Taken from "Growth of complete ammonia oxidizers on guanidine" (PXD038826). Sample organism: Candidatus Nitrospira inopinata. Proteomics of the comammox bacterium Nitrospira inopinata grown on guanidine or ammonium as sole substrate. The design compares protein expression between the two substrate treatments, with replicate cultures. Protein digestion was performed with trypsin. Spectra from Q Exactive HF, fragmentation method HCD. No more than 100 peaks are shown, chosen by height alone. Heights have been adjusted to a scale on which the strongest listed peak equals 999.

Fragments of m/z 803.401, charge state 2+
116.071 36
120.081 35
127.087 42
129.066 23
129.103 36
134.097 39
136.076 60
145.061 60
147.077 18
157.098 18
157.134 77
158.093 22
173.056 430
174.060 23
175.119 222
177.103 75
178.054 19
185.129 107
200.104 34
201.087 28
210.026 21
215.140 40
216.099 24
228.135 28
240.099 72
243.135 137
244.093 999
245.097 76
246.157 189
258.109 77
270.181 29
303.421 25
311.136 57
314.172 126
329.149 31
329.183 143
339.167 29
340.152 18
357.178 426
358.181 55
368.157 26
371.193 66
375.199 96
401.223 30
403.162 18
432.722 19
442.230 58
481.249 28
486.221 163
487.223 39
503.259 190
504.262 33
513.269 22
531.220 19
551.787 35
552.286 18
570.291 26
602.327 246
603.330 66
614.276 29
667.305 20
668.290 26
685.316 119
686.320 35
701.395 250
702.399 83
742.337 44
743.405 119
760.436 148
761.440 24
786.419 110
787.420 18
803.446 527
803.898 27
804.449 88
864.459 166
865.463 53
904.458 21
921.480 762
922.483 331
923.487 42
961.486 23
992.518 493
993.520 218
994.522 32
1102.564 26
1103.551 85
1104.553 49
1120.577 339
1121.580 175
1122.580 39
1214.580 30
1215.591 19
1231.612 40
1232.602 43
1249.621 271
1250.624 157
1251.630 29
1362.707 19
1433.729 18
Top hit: (carb)-EALEQAGYVVQEAR [highly likely]
Mods: carbamylation on the N-terminus; Molecular formula: C68H108N20O25; Monoisotopic mass: 1604.7794 Da; Intensity explained: 82%; Bond coverage: 13 of 13; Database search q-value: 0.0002; Source protein: Signal transduction response regulator, receiver domain (NITINOP_1102, A0A0S4KRW6); Residues: 19-32; Taxon: Candidatus Nitrospira
What each peak is: 129.066 = internal-AG | 136.076 = Y immonium | 145.061 = a1+ | 157.134 = internal-AL-CO | 158.093 = y1-NH3+ | 173.056 = b1+ | 174.060 = b1+ 13C | 175.119 = y1+ | 185.129 = internal-AL | 200.104 = internal-QA | 201.087 = internal-EA | 215.140 = internal-LE-CO | 216.099 = a2+ | 228.135 = internal-VQ | 240.099 = internal-EQ-H2O | 243.135 = internal-LE | 244.093 = b2+ | 245.097 = b2+ 13C | 246.157 = y2+ | 258.109 = internal-EQ | 311.136 = internal-EQA-H2O | 314.172 = internal-ALE | 329.149 = internal-EQA | 329.183 = a3+ | 339.167 = b3-H2O+ | 357.178 = b3+ | 358.181 = b3+ 13C | 371.193 = internal-LEQ | 375.199 = y3+ | 442.230 = internal-ALEQ | 486.221 = b4+ | 487.223 = b4+ 13C | 503.259 = y4+ | 504.262 = y4+ 13C | 551.787 = y10-H2O++ | 552.286 = y10-H2O++ 13C | 602.327 = y5+ | 603.330 = y5+ 13C | 614.276 = b5+ | 667.305 = b6-H2O+ | 668.290 = b6-NH3+ | 685.316 = b6+ | 686.320 = b6+ 13C | 701.395 = y6+ | 702.399 = y6+ 13C | 742.337 = b7+ | 864.459 = y7+ | 865.463 = y7+ 13C | 904.458 = y8-NH3+ | 921.480 = y8+ | 922.483 = y8+ 13C | 923.487 = y8+ 13C2 | 992.518 = y9+ | 993.520 = y9+ 13C | 994.522 = y9+ 13C2 | 1102.564 = y10-H2O+ | 1120.577 = y10+ | 1121.580 = y10+ 13C | 1122.580 = y10+ 13C2 | 1214.580 = b11-NH3+ | 1215.591 = b11-NH3+ 13C | 1232.602 = y11-NH3+ | 1249.621 = y11+ | 1250.624 = y11+ 13C | 1251.630 = y11+ 13C2 | 1362.707 = y12+ | 1433.729 = y13+